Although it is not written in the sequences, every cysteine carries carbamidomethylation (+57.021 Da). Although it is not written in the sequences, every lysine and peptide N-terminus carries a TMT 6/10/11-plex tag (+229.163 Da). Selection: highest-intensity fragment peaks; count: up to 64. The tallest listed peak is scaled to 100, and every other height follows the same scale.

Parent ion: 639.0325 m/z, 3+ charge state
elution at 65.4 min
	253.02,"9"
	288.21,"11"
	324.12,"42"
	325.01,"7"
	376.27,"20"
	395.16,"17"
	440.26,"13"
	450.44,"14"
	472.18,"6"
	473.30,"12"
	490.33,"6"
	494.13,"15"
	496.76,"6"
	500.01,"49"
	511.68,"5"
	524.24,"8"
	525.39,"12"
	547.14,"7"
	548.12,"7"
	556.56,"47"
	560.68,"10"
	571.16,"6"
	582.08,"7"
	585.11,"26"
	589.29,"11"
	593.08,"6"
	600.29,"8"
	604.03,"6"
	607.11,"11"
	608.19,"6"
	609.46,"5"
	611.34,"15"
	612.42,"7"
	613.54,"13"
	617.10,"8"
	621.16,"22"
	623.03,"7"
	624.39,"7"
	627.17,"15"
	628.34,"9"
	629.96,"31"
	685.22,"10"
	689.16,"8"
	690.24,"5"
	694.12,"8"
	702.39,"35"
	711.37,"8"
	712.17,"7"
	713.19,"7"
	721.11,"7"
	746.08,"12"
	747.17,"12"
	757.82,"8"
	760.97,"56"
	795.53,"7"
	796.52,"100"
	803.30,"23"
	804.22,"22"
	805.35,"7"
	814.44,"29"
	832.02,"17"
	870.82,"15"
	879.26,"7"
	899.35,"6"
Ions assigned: y2 253.02, y3 324.12, y4 395.16, y5 494.13, y6 607.11, y7 694.12, y8 795.53, b2 472.18, b9²⁺ 525.39, b10²⁺ 560.68, b11²⁺ 611.34, b13²⁺ 711.37, b14²⁺ 760.97, b15²⁺ 796.52, b16²⁺ 832.02, y6-H2O 589.29, b13-H2O²⁺ 702.39
Rank 1: ELPPAAAIGATSLVAAPH
Confidence: 90%
Next best: nothing close
Mods: only the fixed ones | Theoretical neutral mass: 1914.0778 Da | Matched intensity: 39% | Backbone bonds with an ion: 9 of 17 | From protein: GTPase-activating protein and VPS9 domain-containing protein 1 (GAPVD1, Q14C86) | Species: Homo sapiens | Specificity: one end was not made by the enzyme

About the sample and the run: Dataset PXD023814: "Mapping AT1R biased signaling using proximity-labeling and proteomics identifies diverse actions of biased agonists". organism=Homo sapiens. Conditions of this sample: material: cells (streptavidin-enriched proximity-labeled proteins); genotype: doxycycline-inducible AT1R-APEX overexpression; extract: biotin-streptavidin enrichment; method: TMT multiplexed labeling, Orbitrap. Protein digestion was performed with trypsin. Acquired with CID fragmentation. Fragment tolerance: 0.5 m/z.